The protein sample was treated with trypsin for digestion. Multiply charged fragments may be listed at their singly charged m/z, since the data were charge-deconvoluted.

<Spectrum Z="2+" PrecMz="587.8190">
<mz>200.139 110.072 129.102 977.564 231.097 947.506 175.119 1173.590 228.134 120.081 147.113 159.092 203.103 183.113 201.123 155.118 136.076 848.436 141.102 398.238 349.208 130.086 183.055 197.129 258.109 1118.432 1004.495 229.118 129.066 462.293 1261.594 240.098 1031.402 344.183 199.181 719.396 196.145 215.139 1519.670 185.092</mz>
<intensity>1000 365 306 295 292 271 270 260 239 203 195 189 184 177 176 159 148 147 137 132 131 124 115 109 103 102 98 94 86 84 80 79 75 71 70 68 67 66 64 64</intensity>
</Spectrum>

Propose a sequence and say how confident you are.
NIVEQELTTK
Confidence: high

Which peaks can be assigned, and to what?
mz,ion
200.14,a2
129.10,y1-H2O
947.51,y8
228.13,b2
147.11,y1
848.44,y7
349.21,y3
130.09,y1-NH3
462.29,y4
344.18,ELT internal
719.40,y6